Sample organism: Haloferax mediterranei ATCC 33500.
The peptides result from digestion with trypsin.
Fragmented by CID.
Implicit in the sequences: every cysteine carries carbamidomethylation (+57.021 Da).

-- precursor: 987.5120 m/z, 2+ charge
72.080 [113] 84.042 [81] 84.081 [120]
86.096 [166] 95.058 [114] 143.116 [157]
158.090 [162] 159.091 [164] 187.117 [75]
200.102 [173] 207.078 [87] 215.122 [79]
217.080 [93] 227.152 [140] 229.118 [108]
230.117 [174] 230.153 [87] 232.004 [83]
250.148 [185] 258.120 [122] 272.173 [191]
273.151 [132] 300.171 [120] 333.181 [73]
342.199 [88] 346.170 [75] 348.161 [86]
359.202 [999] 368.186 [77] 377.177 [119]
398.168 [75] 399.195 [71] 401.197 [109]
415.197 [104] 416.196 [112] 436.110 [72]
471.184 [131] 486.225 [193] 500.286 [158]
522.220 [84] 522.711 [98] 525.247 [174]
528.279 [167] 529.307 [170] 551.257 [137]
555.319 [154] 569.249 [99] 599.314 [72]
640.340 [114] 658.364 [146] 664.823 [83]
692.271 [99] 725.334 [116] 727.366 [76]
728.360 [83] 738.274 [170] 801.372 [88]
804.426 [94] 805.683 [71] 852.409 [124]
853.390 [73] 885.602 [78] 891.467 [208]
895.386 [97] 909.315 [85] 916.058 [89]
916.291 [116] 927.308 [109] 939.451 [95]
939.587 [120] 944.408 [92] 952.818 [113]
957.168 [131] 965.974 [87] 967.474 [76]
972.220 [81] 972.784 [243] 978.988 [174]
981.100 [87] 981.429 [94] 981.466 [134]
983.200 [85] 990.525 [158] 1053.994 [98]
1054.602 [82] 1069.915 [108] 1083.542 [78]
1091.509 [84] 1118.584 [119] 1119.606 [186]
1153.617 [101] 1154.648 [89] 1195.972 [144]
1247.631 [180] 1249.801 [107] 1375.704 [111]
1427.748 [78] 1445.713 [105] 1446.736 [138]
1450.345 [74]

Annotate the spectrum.
mz,ion
359.202,y3
529.307,y5
804.426,y7
891.467,y8
990.525,y9
1118.584,y10
1247.631,y11
1375.704,y12
1446.736,y13
300.171,b2
415.197,b3
528.279,b4
599.314,b5
727.366,b6
1083.542,b9
1445.713,b12
158.090,y1-17
640.340,y6-17
272.173,a2
500.286,a4
978.988,precursor-17^2
342.199,int. IDL
72.080,imm. V
86.096,imm. L/I
159.091,imm. W

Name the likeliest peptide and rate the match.
WIDLAQEQVSFQGLPSR (0.99)

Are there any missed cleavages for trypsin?
Missed cleavages: none.

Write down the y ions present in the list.
y3, y5, y7, y8, y9, y10, y11, y12 and y13.

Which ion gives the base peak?
It is y3 at m/z 359.202: the last 3 residues (PSR), charge 1+.

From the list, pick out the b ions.
b2, b3, b4, b5, b6, b9 and b12.